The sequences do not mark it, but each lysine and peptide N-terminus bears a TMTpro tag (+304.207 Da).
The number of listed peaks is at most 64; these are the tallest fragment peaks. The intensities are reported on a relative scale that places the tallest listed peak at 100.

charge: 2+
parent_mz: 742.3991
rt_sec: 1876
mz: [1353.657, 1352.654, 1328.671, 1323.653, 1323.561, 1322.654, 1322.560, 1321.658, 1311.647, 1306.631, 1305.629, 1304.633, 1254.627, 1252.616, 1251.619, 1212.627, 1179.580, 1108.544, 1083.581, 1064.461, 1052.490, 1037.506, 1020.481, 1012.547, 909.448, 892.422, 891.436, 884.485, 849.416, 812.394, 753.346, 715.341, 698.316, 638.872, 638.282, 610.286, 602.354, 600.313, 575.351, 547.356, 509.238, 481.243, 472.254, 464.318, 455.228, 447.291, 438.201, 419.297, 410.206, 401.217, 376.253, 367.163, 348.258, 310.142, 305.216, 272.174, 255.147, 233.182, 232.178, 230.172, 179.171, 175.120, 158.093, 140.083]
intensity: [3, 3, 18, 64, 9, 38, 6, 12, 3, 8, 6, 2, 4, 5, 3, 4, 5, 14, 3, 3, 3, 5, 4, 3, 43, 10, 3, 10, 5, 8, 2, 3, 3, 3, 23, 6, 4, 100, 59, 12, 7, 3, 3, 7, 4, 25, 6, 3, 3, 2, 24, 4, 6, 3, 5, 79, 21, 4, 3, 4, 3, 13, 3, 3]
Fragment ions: 175.12 y(1); 272.17 y(2); 401.22 y(3); 472.25 y(4); 600.31 y(6); 715.34 y(7); 812.39 y(8); 909.45 y(9); 455.23 y(9)^2+; 1037.51 y(10); 1108.54 y(11); 376.25 b(1); 447.29 b(2); 575.35 b(3); 884.49 b(6); 1012.55 b(8); 1083.58 b(9); 1212.63 b(10); 158.09 y(1)-NH3; 255.15 y(2)-NH3; 698.32 y(7)-NH3; 891.44 y(9)-H2O; 892.42 y(9)-NH3; 1020.48 y(10)-NH3; 348.26 a(1); 419.30 a(2); 547.36 a(3); 310.14 int(PPD); 367.16 int(PPDG); 438.20 int(QPPD); 509.24 int(PPDGAA); 305.22 intact tag
Putative peptide: AAQPPDGAAEPR
Confidence: confident, 99%
Mass error: +5.7 ppm; Bonds covered: 10 of 11; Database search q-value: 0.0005; Protein: Breakpoint cluster region protein (Bcr, Q6PAJ1); Residues: 80-91; Precursor neutral mass: 1482.784 Da; Stretches of unproven order: G7-A8

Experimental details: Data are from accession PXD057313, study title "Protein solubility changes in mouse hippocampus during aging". Sample organism: Mus musculus. The protein sample was treated with trypsin for digestion. The fragmentation method was HCD, and the measurements were made on Orbitrap Exploris 480.